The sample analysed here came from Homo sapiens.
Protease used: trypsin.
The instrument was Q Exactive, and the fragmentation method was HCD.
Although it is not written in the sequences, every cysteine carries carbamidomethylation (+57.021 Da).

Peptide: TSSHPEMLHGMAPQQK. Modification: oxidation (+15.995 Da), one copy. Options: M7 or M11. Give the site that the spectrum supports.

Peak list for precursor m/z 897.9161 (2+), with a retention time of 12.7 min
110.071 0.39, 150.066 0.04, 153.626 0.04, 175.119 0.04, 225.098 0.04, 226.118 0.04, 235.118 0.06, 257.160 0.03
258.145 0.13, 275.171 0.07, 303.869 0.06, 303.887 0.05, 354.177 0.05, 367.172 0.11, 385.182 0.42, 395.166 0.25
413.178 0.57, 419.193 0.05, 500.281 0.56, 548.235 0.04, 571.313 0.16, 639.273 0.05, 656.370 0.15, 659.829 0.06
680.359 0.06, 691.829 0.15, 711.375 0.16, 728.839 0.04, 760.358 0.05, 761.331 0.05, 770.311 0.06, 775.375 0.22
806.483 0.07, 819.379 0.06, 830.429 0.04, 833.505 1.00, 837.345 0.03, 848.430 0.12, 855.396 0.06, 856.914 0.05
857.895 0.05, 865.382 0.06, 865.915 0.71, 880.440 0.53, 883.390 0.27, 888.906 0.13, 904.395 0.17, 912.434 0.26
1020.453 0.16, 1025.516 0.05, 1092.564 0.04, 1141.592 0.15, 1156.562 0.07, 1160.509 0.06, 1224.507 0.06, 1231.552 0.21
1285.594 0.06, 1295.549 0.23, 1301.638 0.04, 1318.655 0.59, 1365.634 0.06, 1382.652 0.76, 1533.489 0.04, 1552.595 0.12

The modification is on M11: TSSHPEMLHGM[+15.9949]APQQK. Judged by y7 at 775.375, b8 at 883.390 and y8 at 912.434, the fit is to M11 and not to M7.

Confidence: 99%
What each peak is: 275.17 -> y2 | 500.28 -> y4 | 571.31 -> y5 | 775.38 -> y7 | 912.43 -> y8 | 1025.52 -> y9 | 1156.56 -> y10 | 1285.59 -> y11 | 1382.65 -> y12 | 691.83 -> y12++ | 760.36 -> y13++ | 413.18 -> b4 | 639.27 -> b6 | 770.31 -> b7 | 883.39 -> b8 | 1020.45 -> b9 | 1224.51 -> b11 | 1295.55 -> b12 | 257.16 -> y2-H2O | 258.15 -> y2-NH3 | 711.38 -> y7-CH4SO | 848.43 -> y8-CH4SO | 1092.56 -> y10-CH4SO | 1318.66 -> y12-CH4SO | 1365.63 -> y12-NH3 | 659.83 -> y12-CH4SO++ | 395.17 -> b4-H2O | 865.38 -> b8-H2O | 1160.51 -> b11-CH4SO | 1231.55 -> b12-CH4SO | 385.18 -> a4 | 855.40 -> a8 | 865.92 -> p-CH4SO++ | 888.91 -> p-H2O++ | 225.10 -> int(SH) | 226.12 -> int(PQ) | 235.12 -> int(HP) | 354.18 -> int(PQQ) | 110.07 -> immonium H